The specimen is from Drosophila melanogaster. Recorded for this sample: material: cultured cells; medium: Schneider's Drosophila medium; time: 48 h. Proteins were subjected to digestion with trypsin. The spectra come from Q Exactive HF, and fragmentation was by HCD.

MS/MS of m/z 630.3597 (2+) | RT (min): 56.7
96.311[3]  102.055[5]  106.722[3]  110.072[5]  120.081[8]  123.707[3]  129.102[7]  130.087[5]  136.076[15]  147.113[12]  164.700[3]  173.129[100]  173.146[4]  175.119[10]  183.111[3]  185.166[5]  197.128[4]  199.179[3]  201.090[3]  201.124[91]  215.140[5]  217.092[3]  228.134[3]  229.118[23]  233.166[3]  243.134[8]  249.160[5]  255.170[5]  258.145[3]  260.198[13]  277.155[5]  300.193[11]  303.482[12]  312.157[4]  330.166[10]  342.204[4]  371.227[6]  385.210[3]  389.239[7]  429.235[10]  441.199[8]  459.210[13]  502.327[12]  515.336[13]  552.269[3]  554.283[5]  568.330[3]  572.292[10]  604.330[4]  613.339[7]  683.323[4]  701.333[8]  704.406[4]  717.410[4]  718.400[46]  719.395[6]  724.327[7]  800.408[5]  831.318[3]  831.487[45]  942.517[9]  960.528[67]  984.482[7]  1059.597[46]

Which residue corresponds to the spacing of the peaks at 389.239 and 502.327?
Here the gap is 113.088, a match for leucine or isoleucine (L/I) with its residue mass of 113.084.

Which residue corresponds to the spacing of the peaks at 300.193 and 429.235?
Observed difference: 129.042. Matching residue: glutamate (E). Residue mass: 129.043.

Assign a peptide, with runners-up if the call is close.
SLVELSELEIK (confidence 0.99)

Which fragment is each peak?
102.055 imm. E | 129.102 y1-H2O | 130.087 y1-NH3 | 147.113 y1 | 173.129 a2 | 183.111 b2-H2O | 201.124 b2 | 215.140 internal EL-CO | 229.118 internal VE | 243.134 internal EL | 260.198 y2 | 300.193 b3 | 312.157 internal ELS-H2O | 330.166 internal ELS | 342.204 internal LVE | 371.227 y3-H2O | 389.239 y3 | 429.235 b4 | 459.210 internal ELSE | 502.327 y4 | 718.400 y6 | 831.487 y7 | 942.517 y8-H2O | 960.528 y8 | 1059.597 y9

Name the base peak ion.
The ion observed at m/z 173.129 is a2. It represents the first 2 residues (SL), charge 1+, minus CO.